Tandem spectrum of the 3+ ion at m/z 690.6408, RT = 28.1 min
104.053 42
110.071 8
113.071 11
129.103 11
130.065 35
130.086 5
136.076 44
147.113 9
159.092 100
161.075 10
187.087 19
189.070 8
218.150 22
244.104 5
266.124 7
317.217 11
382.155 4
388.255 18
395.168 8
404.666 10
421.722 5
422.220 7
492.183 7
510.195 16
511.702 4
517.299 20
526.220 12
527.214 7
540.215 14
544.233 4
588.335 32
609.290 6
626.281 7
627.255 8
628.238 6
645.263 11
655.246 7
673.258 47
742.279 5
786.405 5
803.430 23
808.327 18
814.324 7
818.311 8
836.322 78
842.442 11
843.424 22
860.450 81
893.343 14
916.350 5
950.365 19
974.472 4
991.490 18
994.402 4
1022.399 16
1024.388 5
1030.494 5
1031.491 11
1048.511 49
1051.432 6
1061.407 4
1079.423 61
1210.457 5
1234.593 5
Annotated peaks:
- 147.11: y1 +K
- 218.15: y2 +A
- 317.22: y3 +V
- 388.26: y4 +A
- 517.30: y5 +E
- 588.34: y6 +A
- 803.43: y8 +NT
- 860.45: y9 +G
- 991.49: y10 +M
- 1048.51: y11 +G
- 1234.59: y12 +W
- 266.12: b3 +AGH
- 395.17: b4 +E
- 510.20: b5 +D
- 673.26: b6 +Y
- 836.32: b7 +Y
- 1022.40: b8 +W
- 511.70: b8 2+
- 1079.42: b9 +G
- 540.22: b9 2+
- 1210.46: b10 +M
- 129.10: y1-H2O
- 130.09: y1-NH3
- 786.41: y8-NH3
- 842.44: y9-H2O
- 843.42: y9-NH3
- 421.72: y9-H2O 2+
- 1030.49: y11-H2O
- 1031.49: y11-NH3
- 609.29: y12-NH3 2+
- 492.18: b5-H2O
- 655.25: b6-H2O
- 818.31: b7-H2O
- 1061.41: b9-H2O
- 645.26: a6
- 808.33: a7
- 994.40: a8
- 1051.43: a9
- 161.08: int GM-CO
- 189.07: int GM
- 628.24: int DYYW
- 104.05: immonium M
- 110.07: immonium H
- 136.08: immonium Y
- 159.09: immonium W
Likeliest peptide: AGHEDYYWGMGNTAEAVAK - firm, 99%
Mods: none
Precursor error: +2.7 ppm
Matched intensity: 83%
Protein match: Acetyl-CoA acetyltransferase (Celly_2544, F0RIL7)
Protein positions: 140-158
Neutral mass: 2068.901 Da
Order not shown by the fragments: A1-H3, N12-T13

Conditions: The study covers Cellulophaga lytica and Pseudosulfitobacter pseudonitzschiae. The sample: material: cells from agar colonies; medium: RMAR agar (1.2% agar). Peptides were produced with trypsin as the protease. Fragment spectra were generated by HCD and measured on Orbitrap Exploris 480.